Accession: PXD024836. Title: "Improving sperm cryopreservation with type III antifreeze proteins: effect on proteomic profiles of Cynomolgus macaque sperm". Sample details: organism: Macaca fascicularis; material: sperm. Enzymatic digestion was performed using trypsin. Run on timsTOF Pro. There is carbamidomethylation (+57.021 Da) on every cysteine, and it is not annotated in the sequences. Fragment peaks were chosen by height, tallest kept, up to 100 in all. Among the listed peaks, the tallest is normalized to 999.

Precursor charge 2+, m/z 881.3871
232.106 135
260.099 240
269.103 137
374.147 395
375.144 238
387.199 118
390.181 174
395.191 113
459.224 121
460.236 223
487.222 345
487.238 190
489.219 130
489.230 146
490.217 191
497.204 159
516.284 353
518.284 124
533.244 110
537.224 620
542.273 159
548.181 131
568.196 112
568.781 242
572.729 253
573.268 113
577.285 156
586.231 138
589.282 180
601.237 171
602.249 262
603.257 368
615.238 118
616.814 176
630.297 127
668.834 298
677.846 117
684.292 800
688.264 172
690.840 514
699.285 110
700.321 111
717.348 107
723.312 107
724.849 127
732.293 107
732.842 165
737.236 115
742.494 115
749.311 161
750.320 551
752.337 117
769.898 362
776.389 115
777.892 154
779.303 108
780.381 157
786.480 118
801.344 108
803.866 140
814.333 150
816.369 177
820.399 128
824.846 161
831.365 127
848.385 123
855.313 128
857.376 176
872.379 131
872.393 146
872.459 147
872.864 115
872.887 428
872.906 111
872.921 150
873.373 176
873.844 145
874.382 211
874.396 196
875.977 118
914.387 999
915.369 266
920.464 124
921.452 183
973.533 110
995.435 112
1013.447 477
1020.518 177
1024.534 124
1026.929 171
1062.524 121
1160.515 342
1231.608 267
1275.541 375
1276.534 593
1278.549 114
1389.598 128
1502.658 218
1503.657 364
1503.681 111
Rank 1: MQNLDFVTEFCTEK (prob. 0.99)
Mods: only the fixed ones; Chemical formula: C76H116N18O26S2; Error: -8.7 ppm; Intensity explained: 33%; Specificity: one end was not made by the enzyme; Residues whose order the peaks leave open: M1-Q2, T8-E9, C11-K14
Assigned peaks:
y7+	914.387
y5+	684.292
y4+	537.224
y8+	1013.447
parent-NH3++	872.887
b3+	374.147
y10+	1275.541
y12+ M+1	1503.657
b4+	487.222
y9+	1160.515
b5+	602.249
b2+	260.099
y12+	1502.658
b6+	749.311
parent-H2O++	872.393
a2+	232.106
b7-NH3+	831.365
b7+	848.385
y8-H2O+	995.435
b6-NH3+	732.293